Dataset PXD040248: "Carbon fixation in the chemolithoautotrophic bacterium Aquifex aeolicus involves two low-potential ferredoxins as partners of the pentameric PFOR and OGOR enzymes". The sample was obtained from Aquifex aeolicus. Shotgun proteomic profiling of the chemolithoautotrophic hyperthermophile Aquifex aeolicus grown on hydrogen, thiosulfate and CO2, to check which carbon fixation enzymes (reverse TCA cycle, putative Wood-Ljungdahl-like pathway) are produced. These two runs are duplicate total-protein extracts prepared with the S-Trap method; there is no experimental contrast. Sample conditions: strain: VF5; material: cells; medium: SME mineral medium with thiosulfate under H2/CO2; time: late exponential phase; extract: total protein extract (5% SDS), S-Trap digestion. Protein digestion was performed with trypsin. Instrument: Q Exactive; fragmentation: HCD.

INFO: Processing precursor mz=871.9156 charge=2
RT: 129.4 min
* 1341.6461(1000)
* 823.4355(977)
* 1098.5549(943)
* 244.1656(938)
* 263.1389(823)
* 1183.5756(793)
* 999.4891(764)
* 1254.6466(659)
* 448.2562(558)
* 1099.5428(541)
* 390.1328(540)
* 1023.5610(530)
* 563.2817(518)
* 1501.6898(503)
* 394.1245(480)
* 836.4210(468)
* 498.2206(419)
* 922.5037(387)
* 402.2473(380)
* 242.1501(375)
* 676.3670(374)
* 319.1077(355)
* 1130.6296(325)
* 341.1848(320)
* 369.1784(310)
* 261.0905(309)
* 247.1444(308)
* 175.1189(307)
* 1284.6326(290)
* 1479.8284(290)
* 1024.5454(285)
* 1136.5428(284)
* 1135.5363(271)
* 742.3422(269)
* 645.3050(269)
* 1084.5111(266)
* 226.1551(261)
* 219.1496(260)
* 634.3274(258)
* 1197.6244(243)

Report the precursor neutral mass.
Evaluating 2 × (m/z − 1.00728) gives 1741.817 Da.

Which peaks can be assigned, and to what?
* 1341.6461 = y12
* 823.4355 = y7
* 244.1656 = y2
* 1183.5756 = y10
* 448.2562 = y4
* 1023.5610 = y9
* 563.2817 = y5
* 1501.6898 = y13
* 922.5037 = y8
* 242.1501 = b3
* 676.3670 = y6
* 319.1077 = internal-C[Carbamidomethyl]GT
* 247.1444 = internal-VF
* 1284.6326 = y11
* 742.3422 = y13-H2O 2+
* 226.1551 = y2-H2O
* 219.1496 = internal-VF-CO

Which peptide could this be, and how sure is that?
AGIC[Carbamidomethyl]GTC[Carbamidomethyl]TVFIDGFPK
Posterior probability: 0.99